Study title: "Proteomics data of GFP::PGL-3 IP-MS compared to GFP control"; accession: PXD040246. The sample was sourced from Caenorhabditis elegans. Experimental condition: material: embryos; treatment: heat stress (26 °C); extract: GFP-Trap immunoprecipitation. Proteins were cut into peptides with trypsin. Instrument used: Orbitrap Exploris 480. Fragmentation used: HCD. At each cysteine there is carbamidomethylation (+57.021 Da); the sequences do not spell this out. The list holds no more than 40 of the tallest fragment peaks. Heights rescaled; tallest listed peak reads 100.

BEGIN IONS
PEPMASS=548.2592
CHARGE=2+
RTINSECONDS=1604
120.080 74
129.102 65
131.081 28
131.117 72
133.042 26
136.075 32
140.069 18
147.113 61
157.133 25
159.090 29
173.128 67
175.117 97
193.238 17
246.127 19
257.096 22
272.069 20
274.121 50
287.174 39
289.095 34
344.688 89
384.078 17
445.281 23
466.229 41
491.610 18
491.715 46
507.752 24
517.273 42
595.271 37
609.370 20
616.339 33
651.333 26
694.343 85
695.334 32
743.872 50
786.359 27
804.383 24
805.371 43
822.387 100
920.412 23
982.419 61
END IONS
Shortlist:
1. LCQVEFGDK (prob. 0.99)
Mods: only the fixed ones | Explained intensity: 44% | Bonds covered: 6 of 8 | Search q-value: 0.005 | Source protein: Zinc finger protein dpff-1 (dpff-1, Q09477) | Position in protein: 357-365 | Protein's organism: Caenorhabditis elegans | Measured neutral mass: 1094.504 Da
Labelled peaks: y1 at 147.113, y4 at 466.229, y5 at 595.271, y6 at 694.343, y7 at 822.387, y8 at 982.419, y8++ at 491.715, b2 at 274.121, y1-H2O at 129.102, y7-H2O at 804.383, y7-NH3 at 805.371, a2 at 246.127, imm. F at 120.080, imm. C(cam) at 133.042